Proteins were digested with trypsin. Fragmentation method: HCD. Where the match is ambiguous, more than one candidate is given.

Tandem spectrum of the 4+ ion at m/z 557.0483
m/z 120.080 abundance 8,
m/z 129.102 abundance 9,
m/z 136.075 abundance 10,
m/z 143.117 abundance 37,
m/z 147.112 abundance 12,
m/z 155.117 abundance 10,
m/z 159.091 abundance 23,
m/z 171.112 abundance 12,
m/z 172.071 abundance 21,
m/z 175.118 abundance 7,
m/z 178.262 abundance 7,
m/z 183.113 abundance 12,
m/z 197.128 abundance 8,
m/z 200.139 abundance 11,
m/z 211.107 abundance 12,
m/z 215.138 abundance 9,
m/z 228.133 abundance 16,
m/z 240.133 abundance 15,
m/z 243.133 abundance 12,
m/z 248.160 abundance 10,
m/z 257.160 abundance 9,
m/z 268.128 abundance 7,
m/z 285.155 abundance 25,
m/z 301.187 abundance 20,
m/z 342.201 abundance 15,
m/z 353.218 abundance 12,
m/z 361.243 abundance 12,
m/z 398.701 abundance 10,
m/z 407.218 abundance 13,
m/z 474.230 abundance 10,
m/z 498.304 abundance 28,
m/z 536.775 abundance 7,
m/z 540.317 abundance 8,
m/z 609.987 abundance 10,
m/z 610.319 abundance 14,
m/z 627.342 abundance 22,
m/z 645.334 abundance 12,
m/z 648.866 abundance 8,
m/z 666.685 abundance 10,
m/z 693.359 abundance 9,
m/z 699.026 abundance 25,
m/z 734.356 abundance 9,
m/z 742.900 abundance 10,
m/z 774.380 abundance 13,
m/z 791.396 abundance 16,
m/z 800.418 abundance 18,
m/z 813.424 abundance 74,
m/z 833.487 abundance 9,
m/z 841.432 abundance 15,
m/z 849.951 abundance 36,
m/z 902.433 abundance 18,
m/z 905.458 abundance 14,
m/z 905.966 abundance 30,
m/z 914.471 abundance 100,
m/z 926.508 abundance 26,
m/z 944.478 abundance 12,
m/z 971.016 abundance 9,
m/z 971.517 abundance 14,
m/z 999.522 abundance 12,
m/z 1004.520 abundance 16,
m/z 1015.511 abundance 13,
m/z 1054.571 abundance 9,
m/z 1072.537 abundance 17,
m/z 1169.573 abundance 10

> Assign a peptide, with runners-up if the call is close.
- INGIEVRPYEQIWEHLTK (confidence 99%)

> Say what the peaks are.
y1-H2O at 129.102 | immonium Y at 136.075 | int(GI-CO) at 143.117 | y1 at 147.112 | immonium W at 159.091 | int(GI) at 171.112 | int(NG) at 172.071 | int(LT-H2O) at 197.128 | a2 at 200.139 | b2-NH3 at 211.107 | int(LT) at 215.138 | b2 at 228.133 | int(IE) at 243.133 | y2 at 248.160 | a3 at 257.160 | b3-NH3 at 268.128 | b3 at 285.155 | int(IEV) at 342.201 | y3 at 361.243 | y6-NH3++ at 398.701 | y6++ at 407.218 | y4 at 498.304 | y14+++ at 609.987 | y5-NH3 at 610.319 | y5 at 627.342 | y16+++ at 666.685 | b13-NH3++ at 791.396 | y12++ at 800.418 | y6 at 813.424 | y13-NH3++ at 841.432 | y13++ at 849.951 | y14-H2O++ at 905.458 | y14-NH3++ at 905.966 | y14++ at 914.471 | y7 at 926.508 | y15++ at 971.016 | y15++ iso1 at 971.517 | y16++ at 999.522 | y8 at 1054.571

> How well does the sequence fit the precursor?
The calculated m/z is 557.0483, so the error is 0.0 ppm.

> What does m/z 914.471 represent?
At m/z 914.471 the ion is y14++, which denotes the last 14 residues (EVRPYEQIWEHLTK), charge 2+.

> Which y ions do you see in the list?
y1, y2, y3, y4, y5, y6, y7, y8, y12, y13, y14, y15 and y16.

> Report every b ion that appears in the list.
b2 and b3.